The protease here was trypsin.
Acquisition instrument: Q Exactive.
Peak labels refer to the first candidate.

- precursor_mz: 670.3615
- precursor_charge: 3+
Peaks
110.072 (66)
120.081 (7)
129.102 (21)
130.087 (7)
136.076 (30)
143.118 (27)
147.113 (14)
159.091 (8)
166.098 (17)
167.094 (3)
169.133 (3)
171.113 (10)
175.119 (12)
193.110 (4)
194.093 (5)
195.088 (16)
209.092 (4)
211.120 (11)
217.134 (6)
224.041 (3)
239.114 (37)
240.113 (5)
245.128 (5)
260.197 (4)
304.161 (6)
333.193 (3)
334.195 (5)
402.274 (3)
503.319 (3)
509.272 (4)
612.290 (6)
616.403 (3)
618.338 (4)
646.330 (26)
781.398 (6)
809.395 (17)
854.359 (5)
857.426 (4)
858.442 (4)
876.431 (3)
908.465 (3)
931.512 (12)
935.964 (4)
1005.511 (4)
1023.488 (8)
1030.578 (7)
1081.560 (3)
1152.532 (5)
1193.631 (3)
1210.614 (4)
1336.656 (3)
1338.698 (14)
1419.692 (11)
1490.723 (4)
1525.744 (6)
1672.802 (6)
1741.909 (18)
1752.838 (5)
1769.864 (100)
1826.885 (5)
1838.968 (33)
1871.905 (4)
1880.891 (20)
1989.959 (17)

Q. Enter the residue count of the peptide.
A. Number of residues: 19.

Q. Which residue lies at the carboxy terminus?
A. K, that is, lysine.

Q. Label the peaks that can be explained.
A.
y1 147.113
y2 260.197
y4 402.274
y5 503.319
y6 616.403
y9 931.512
y10 1030.578
y16 1741.909
y17 1838.968
b2 171.113
y1-H2O 129.102
y1-NH3 130.087
a2 143.118
internal PPVSQ 509.272
internal PPVSQH 646.330
immonium H 110.072
immonium Y 136.076

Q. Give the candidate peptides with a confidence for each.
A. {"AVPPVSQHYVDEALTAAIK": "99%"}

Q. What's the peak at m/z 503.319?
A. That's y5 at m/z 503.319, in other words the last 5 residues (TAAIK), charge 1+.

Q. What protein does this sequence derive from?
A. Putative amidohydrolase YtcJ (ytcJ, O34355), residues 194 to 212.

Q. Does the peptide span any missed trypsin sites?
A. The peptide contains none.

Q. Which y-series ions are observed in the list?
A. y1, y2, y4, y5, y6, y9, y10, y16 and y17.